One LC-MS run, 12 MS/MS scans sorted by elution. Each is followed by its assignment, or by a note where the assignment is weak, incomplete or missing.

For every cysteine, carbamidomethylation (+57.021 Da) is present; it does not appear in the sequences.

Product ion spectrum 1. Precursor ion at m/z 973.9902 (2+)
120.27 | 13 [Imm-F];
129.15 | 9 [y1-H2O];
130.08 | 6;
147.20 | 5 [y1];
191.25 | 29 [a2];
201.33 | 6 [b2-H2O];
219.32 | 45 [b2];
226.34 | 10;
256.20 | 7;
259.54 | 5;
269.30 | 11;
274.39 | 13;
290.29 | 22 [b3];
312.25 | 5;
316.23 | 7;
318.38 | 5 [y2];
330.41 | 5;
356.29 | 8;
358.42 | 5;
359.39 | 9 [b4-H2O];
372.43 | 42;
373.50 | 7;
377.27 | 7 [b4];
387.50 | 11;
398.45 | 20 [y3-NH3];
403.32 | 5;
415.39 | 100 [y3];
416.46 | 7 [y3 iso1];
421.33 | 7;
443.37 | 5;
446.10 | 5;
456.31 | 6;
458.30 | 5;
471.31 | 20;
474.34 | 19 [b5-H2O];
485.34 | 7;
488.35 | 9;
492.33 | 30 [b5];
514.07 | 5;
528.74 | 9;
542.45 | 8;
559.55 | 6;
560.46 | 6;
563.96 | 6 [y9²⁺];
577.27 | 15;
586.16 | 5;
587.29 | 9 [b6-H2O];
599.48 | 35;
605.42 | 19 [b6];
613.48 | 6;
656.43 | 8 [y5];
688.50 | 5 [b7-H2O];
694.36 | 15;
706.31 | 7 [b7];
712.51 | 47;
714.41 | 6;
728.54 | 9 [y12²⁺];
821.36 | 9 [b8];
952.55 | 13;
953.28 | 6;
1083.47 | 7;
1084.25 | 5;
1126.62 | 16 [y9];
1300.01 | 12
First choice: AFASDITDPEEDKIPK(+43.01)K (weak, 60%); AFASDITDPEEDK(+43.01)IPKK (very weak, 25%); anything else (very weak, 15%)
Same sequence; the site is what is uncertain.
From protein: S-arrestin (Sag, P20443) | Species: Mus musculus

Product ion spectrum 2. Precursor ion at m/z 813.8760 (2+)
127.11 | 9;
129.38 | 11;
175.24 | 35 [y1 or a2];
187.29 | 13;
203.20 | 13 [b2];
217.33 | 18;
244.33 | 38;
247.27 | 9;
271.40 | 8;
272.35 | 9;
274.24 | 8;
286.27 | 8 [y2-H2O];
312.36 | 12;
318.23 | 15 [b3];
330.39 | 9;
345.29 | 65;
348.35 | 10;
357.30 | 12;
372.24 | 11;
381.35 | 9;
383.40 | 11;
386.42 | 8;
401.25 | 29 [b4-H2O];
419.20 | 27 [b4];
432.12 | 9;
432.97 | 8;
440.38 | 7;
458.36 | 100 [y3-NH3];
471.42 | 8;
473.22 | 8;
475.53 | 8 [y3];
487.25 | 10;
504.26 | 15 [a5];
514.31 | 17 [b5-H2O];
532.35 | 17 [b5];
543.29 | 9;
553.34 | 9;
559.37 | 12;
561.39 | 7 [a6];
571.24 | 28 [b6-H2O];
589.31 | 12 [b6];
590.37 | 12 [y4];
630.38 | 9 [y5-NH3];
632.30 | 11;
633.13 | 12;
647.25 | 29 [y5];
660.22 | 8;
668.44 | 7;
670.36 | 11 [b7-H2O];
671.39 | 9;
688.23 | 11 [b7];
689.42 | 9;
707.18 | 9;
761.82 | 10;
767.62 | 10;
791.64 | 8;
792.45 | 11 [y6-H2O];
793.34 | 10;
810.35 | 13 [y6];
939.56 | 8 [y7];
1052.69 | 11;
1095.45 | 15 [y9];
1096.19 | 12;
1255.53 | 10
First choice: AMDTLGVEYGDK(+43.01)ER (strong, 90%)
PTMs: carbamylation on K12 | Cleavages seen: 10 of 13 | From protein: Guanine nucleotide-binding protein G(o) subunit alpha (Gnao1, P18872) | Species: Mus musculus

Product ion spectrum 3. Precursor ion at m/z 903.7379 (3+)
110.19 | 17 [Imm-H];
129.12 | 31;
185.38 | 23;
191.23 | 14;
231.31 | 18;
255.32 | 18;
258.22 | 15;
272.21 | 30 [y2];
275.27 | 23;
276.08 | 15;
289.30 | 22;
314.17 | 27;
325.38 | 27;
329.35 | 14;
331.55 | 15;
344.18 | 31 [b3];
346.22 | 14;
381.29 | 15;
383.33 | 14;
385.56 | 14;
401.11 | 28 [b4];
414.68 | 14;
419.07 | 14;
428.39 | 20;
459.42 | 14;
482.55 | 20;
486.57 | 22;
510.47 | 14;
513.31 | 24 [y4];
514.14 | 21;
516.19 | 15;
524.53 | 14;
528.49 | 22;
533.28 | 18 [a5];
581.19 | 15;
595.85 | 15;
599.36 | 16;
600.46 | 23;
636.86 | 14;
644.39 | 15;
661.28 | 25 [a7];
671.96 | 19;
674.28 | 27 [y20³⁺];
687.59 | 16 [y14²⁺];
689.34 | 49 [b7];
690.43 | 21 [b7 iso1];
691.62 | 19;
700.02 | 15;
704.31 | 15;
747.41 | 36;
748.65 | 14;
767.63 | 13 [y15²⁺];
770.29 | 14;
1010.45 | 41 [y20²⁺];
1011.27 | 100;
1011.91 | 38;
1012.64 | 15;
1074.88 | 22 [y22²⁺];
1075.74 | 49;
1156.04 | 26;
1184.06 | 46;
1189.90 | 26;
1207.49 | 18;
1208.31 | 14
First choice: DDIGCGAPACSACGGAHAGPALELQPR via the M+1 peak (moderate, 70%); anything else (very weak, 30%)

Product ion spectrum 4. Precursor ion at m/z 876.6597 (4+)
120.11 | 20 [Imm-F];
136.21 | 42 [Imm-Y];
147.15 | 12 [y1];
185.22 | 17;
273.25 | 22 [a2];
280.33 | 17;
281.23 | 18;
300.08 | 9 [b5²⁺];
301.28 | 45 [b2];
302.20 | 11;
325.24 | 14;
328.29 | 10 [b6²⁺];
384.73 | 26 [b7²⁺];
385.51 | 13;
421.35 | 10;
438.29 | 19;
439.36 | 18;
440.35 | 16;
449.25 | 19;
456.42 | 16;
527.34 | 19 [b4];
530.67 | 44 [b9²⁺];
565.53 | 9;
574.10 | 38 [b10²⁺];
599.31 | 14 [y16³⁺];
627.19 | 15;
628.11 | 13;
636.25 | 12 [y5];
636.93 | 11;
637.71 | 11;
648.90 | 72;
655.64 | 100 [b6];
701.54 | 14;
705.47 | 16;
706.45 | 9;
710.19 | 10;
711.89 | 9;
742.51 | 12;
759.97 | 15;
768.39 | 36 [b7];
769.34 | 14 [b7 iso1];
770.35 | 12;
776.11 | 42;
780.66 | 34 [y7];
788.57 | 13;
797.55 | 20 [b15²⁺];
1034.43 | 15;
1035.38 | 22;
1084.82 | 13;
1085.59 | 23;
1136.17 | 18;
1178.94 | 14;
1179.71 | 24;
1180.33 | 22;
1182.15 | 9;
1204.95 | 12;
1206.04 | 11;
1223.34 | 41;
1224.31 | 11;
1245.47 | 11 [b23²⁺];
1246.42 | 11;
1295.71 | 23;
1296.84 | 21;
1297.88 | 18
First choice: HYPEAGIQYSSTTTGDGRPLDIEFSGSCSLEK via the M+1 peak (moderate, 65%); HYPEAGIQ(+0.98)YSSTTTGDGRPLDIEFSGSCSLEK (very weak, 25%)
From protein: NADH dehydrogenase [ubiquinone] 1 alpha subcomplex subunit 10, mitochondrial (Ndufa10, Q99LC3) | Species: Mus musculus

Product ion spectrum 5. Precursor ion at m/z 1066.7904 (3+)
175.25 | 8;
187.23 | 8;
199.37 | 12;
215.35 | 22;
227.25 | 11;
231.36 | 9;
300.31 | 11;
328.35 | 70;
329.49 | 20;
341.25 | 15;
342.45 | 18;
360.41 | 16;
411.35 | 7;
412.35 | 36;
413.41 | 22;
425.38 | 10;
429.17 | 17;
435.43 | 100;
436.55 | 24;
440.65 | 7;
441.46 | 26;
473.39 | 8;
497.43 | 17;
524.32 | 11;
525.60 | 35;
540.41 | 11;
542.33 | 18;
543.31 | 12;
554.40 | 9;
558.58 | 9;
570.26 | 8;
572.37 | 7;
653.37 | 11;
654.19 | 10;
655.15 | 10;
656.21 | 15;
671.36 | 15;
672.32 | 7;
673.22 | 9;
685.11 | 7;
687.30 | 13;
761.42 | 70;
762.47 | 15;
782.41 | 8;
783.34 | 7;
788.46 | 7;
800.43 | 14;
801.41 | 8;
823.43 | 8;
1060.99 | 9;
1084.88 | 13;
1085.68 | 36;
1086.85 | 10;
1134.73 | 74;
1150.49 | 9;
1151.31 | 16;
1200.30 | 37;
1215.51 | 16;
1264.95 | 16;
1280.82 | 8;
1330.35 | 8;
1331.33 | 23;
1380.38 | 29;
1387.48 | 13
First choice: unknown

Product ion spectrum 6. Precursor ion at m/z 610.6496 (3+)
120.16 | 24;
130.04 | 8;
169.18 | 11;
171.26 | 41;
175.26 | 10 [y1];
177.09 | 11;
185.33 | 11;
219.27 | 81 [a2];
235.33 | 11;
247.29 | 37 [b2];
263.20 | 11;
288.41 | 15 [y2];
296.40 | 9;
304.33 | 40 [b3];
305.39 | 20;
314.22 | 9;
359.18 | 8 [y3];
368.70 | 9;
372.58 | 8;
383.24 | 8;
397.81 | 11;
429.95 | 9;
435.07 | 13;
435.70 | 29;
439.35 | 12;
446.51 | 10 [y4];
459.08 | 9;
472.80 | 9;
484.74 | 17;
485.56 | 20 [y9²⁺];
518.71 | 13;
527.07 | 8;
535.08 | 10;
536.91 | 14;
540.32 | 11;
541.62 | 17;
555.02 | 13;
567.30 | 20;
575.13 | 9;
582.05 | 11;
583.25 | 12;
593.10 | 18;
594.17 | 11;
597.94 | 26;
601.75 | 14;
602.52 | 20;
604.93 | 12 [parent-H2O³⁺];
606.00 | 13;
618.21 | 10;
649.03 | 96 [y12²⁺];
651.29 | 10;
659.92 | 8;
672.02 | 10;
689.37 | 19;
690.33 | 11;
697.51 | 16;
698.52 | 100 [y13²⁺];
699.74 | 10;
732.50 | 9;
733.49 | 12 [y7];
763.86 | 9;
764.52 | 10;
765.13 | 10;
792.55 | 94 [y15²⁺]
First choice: DMGMVTILVHN(+0.98)TASALR (strong, 85%); anything else (very weak, 15%)
PTMs: deamidation on N11 | Cleavages seen: 10 of 16 | From protein: Bifunctional epoxide hydrolase 2 (Ephx2, P34914) | Species: Mus musculus

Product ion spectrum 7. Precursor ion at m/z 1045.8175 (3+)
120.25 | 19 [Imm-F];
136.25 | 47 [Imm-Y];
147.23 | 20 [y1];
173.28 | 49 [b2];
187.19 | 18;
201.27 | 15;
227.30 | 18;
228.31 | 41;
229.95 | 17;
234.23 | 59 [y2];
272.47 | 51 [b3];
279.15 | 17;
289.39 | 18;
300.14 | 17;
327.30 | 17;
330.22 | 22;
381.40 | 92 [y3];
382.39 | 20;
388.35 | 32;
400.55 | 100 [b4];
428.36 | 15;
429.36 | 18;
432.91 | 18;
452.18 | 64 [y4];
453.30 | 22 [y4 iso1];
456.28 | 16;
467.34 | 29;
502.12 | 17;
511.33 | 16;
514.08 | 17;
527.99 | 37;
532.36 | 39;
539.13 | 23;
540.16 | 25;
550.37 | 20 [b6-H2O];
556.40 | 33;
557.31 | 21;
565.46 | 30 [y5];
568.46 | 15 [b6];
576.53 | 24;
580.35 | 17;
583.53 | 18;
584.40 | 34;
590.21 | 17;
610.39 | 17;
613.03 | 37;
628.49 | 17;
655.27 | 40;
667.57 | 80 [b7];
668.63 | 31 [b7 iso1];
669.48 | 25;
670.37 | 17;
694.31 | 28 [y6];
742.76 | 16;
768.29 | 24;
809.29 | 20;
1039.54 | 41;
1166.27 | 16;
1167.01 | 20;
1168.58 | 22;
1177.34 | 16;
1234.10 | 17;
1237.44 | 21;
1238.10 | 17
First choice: TAVQPAVCQVIGMYDYTAQNDDELAFSK via the M+1 peak (weak, 45%); TAVQPAVCQVIGMYDYTAQN(+0.98)DDELAFSK (very weak, 30%); TAVQPAVCQ(+0.98)VIGMYDYTAQNDDELAFSK (very weak, 10%); anything else (very weak, 15%)
From protein: Intersectin-1 (Itsn1, Q9Z0R4) | Species: Mus musculus

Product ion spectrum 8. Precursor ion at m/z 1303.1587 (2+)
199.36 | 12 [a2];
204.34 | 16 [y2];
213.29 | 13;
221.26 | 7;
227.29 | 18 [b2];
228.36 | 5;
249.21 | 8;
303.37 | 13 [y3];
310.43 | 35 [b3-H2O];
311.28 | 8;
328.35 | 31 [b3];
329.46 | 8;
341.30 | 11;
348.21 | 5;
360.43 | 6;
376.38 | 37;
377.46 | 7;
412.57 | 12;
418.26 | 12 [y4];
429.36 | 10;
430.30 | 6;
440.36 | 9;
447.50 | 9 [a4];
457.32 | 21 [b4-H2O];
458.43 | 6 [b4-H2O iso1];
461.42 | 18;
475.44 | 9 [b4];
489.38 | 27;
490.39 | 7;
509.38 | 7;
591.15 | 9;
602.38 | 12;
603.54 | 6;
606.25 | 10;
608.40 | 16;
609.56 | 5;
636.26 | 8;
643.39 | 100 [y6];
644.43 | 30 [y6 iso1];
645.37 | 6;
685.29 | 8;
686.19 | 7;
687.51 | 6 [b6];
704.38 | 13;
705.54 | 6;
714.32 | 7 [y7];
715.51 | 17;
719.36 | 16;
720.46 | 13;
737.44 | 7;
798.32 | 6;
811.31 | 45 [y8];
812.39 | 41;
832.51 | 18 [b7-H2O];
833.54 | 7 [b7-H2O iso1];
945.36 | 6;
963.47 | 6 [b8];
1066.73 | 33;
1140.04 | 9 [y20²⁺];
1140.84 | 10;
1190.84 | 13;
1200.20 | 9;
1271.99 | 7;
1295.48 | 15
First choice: LLTFPDYLPCSVM(+15.99)LQPAPQDVGK (very strong, 98%)
PTMs: oxidation on M13 | Cleavages seen: 11 of 22 | From protein: S-arrestin (Sag, P20443) | Species: Mus musculus

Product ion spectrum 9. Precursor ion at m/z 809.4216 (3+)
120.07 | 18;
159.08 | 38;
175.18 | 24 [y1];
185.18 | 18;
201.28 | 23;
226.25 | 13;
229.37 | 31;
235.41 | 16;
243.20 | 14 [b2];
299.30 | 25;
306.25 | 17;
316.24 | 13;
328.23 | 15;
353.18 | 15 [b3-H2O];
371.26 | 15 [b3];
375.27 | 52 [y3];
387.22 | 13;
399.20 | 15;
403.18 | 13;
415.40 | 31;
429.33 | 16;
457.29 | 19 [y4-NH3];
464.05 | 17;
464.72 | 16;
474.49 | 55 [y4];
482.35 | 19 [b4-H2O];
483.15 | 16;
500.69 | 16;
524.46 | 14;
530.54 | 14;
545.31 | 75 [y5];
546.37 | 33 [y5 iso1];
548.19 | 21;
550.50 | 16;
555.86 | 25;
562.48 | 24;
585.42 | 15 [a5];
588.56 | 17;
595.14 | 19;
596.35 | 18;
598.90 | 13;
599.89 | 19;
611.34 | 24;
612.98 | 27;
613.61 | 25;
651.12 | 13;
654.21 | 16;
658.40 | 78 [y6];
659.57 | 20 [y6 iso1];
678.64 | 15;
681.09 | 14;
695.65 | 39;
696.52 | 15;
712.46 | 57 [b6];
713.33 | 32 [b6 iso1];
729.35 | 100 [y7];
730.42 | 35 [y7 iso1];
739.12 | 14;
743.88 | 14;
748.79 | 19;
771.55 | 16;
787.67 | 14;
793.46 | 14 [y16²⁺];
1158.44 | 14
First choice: ELQELVQAQAASGEELALAVAER via the M+1 peak (moderate, 75%); ELQELVQ(+0.98)AQAASGEELALAVAER (very weak, 10%); anything else (very weak, 15%)

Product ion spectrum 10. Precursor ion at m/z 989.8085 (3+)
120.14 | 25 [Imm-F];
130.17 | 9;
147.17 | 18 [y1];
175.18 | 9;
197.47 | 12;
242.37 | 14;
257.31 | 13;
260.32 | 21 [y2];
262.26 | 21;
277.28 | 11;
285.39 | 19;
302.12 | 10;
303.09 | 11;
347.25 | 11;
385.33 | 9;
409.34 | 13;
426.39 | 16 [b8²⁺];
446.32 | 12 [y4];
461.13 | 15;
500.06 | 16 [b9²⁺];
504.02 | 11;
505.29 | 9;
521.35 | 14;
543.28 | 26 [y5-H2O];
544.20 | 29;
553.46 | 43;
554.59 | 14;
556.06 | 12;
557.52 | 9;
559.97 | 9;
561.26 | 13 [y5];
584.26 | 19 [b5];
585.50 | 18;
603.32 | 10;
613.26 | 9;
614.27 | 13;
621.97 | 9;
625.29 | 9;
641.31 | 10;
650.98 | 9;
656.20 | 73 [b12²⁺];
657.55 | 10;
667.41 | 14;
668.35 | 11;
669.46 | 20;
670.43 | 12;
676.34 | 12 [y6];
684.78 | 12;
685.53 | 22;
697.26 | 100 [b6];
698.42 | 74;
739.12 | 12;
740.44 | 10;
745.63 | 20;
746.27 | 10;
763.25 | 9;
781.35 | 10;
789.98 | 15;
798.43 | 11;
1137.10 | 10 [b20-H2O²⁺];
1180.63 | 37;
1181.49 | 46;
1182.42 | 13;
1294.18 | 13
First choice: HFADLLPGFLQAVNDSCYQNDDSVLK via the M+1 peak (strong, 85%); anything else (very weak, 15%)
PTMs: only the fixed ones | Cleavages seen: 10 of 25

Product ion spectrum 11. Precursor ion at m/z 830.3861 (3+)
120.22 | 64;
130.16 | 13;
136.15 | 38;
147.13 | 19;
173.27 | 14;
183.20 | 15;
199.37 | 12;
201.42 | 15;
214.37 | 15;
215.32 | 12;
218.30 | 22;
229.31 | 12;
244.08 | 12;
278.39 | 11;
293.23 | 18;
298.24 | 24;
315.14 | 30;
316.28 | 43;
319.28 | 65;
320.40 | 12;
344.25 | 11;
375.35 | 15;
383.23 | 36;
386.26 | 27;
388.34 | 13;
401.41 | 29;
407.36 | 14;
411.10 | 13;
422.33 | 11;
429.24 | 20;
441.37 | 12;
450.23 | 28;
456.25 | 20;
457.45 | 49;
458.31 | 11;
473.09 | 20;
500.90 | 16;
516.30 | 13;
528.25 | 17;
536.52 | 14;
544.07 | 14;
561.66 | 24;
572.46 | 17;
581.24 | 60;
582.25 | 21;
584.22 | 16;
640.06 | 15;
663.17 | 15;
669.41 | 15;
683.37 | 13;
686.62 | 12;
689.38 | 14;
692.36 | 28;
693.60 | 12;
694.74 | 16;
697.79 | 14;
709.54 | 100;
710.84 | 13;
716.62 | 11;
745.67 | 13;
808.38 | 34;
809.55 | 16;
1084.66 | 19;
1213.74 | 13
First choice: unassigned

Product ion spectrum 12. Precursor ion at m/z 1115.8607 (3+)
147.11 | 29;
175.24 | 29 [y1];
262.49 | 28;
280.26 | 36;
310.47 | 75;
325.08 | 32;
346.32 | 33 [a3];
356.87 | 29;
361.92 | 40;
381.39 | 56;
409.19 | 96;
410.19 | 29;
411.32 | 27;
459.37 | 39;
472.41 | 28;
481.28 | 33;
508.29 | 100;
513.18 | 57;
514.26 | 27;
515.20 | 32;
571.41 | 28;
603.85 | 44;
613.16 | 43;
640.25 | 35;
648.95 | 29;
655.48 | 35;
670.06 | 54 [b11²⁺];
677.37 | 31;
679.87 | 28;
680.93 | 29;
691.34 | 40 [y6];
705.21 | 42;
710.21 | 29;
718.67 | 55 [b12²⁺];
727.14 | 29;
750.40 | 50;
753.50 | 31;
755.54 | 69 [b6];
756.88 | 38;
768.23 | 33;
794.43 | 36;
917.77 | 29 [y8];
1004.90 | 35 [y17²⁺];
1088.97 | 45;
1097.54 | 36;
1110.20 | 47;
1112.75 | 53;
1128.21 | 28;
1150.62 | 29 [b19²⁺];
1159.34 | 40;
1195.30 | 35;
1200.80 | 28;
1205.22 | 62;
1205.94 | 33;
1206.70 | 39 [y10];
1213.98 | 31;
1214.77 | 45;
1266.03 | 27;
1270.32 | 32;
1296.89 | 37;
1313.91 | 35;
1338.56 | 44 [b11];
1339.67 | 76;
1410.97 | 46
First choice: YPLEDHPEFPLPPDVVFFCQ(+0.98)PEGCLSVR (moderate, 70%); YPLEDHPEFPLPPDVVFFCQPEGCLSVR via the M+1 peak (very weak, 20%)
Deamidation and a 13C precursor both add about 1 Da.
From protein: MAP kinase-activating death domain protein (Madd, Q80U28) | Species: Mus musculus

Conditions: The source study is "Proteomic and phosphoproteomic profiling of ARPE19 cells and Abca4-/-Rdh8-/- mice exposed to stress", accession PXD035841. Species in the dataset: Homo sapiens and Mus musculus. Proteolytic enzyme: trypsin. How were the spectra acquired? On Orbitrap Fusion Lumos, using HCD. Low-resolution MS/MS; allow 0.5 m/z on fragment masses.